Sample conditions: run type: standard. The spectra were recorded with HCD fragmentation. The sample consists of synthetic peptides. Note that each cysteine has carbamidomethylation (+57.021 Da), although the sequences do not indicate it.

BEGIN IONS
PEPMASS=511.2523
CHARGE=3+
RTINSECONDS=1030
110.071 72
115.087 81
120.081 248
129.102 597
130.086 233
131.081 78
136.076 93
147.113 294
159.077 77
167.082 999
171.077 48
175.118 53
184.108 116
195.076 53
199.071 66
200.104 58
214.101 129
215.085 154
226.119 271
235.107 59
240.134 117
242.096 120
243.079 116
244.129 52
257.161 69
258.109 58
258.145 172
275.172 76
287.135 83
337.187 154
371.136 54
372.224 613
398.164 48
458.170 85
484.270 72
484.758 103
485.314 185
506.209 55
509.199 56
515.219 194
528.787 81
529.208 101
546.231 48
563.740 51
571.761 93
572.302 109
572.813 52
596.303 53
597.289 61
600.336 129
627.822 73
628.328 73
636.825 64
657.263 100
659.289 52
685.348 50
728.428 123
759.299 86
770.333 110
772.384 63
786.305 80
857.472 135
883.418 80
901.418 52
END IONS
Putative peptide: QMESAQEKDLPQK, probability 99%
Chemical formula: C63H106N18O24S; Precursor mass error: +0.2 ppm; Bond coverage: 9 of 12; Order not fixed by the main ion series: Q1-M2, A5-Q6, D9-L10
Fragment assignments:
372.224  y3
129.102  y1-H2O
147.113  y1
226.119  int PQ
130.086  y1-NH3
515.219  b9-H2O^2
258.145  y2-NH3
857.472  y7
600.336  y5
728.428  y6
242.096  b2-H2O
243.079  b2-NH3
572.302  y10^2
484.758  y8-NH3^2
529.208  b5-H2O
657.263  b6-H2O
571.761  b10-H2O^2
458.170  b4-H2O
287.135  int SAQ
528.787  y9^2
786.305  b7-H2O
131.081  int SA-CO
159.077  int SA
275.172  y2
628.328  y11-H2O^2 13C
627.822  y11-H2O^2
257.161  y2-H2O
636.825  y11^2
258.109  int QE
200.104  int AQ
371.136  b3-H2O
244.129  int KD